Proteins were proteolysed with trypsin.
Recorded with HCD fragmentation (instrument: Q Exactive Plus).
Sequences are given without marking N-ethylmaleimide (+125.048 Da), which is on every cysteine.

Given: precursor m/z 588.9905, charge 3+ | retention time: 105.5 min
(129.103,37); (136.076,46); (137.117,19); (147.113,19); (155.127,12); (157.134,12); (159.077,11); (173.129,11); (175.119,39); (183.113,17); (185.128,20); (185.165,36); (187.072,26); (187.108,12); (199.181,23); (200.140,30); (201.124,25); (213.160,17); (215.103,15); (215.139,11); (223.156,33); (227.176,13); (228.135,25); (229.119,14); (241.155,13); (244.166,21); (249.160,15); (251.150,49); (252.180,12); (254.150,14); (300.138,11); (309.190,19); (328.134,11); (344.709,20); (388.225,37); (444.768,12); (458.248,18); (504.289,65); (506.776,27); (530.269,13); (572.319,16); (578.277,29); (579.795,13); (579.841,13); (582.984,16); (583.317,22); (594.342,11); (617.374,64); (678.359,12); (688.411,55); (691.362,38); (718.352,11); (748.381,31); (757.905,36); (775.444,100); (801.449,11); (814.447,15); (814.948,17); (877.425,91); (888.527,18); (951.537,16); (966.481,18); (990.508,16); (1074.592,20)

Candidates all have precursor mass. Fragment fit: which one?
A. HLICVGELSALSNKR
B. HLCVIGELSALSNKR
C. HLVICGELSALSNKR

Option B: HLCVIGELSALSNKR. Ion matches (b and y): 18 for A, 20 for B and 18 for C.

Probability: 0.90
Annotation: 157.134 is internal-AL-CO, 159.077 is internal-SA, 173.129 is internal-LS-CO, 175.119 is y(1), 183.113 is internal-LS-H2O, 185.128 is internal-AL, 185.165 is internal-VI-CO, 187.072 is internal-GE, 201.124 is internal-LS, 213.160 is internal-VI, 223.156 is a(2), 251.150 is b(2), 300.138 is internal-CV-CO, 309.190 is y(5)++, 328.134 is internal-CV, 344.709 is y(6)++, 388.225 is y(7)++, 444.768 is y(8)++, 504.289 is y(4), 530.269 is b(9)-H2O++, 578.277 is b(4), 582.984 is precursor-H2O+++, 583.317 is precursor-H2O+++ M+1, 594.342 is y(11)++, 617.374 is y(5), 688.411 is y(6), 691.362 is b(5), 748.381 is b(6), 757.905 is y(13)++, 775.444 is y(7), 814.447 is y(14)++, 814.948 is y(14)++ M+1, 877.425 is b(7), 888.527 is y(8), 990.508 is b(8), 1074.592 is y(10)